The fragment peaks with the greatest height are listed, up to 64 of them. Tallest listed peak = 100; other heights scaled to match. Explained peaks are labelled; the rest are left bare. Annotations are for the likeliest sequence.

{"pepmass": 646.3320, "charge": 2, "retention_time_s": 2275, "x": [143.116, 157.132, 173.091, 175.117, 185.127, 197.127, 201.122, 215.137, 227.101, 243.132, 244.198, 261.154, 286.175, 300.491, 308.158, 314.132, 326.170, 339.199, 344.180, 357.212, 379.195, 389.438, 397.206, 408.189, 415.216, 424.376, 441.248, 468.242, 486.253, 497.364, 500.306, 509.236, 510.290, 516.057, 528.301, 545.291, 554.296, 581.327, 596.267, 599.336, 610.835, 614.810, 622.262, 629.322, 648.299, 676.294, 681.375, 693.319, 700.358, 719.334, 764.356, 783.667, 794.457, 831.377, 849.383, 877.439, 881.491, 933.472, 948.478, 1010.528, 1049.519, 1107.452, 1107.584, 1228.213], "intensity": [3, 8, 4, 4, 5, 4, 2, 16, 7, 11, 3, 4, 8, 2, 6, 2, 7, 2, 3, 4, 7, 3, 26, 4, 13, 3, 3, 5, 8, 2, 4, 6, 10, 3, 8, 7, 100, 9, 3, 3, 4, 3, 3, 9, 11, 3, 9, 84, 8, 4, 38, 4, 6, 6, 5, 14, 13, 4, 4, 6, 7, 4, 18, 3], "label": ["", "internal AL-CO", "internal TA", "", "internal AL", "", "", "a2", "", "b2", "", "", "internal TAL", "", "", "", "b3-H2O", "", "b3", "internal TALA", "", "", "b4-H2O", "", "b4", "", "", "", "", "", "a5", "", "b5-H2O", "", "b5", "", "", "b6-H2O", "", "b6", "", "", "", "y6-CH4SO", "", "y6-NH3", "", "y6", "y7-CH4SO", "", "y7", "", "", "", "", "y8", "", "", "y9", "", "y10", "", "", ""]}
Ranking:
* LETALAQEAAM(+15.99)K [fair]
Measured neutral mass: 1290.649 Da

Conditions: Organism: Homo sapiens. Proteins were cut into peptides with trypsin. Which instrument and fragmentation? Orbitrap Fusion Lumos and HCD.